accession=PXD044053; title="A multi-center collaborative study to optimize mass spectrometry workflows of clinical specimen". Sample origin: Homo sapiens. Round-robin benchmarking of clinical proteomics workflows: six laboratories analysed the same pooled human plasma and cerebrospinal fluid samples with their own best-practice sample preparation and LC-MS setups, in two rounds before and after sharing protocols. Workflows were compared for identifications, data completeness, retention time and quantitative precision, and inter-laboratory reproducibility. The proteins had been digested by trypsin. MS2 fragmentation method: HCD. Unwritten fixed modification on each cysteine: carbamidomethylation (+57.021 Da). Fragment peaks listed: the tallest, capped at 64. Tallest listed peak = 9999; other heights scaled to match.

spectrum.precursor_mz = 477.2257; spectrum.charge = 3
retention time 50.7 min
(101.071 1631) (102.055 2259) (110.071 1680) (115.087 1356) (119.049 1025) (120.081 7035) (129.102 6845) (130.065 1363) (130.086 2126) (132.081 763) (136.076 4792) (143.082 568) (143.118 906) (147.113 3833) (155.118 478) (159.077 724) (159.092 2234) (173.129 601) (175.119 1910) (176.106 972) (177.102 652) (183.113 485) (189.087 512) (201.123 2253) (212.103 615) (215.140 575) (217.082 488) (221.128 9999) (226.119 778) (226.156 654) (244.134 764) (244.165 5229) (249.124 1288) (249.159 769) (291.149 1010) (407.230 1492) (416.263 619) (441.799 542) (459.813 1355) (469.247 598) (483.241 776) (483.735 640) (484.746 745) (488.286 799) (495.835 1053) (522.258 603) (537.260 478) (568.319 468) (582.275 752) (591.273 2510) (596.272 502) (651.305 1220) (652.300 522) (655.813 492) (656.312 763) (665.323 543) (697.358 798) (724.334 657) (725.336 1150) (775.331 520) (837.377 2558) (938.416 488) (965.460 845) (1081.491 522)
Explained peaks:
mz,ion
147.113,y1 +K
244.165,y2 +P
407.230,y3 +Y
522.258,y4 +D
651.305,y5 +E
837.377,y6 +W
965.460,y7 +K
483.241,y7(2+)
591.273,y9(2+) +TD
249.124,b2 +TF
129.102,y1-18
130.086,y1-17
226.156,y2-18
582.275,y9-18(2+)
655.813,y10-18(2+)
221.128,a2
189.087,TD-28 internal
217.082,TD internal
102.055,immonium E
120.081,immonium F
136.076,immonium Y
159.092,immonium W
656.312,y10-18(2+) isotope
Leading candidate: TFTDKWEDYPK
Reliability: firm, 99%
Modifications: none; Elemental formula: C67H92N14O21; Monoisotopic mass: 1428.6561 Da; Explained intensity: 63%; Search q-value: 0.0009; Source protein: Mast/stem cell growth factor receptor Kit (KIT, P10721); Residues whose order the peaks leave open: T1-F2, T3-D4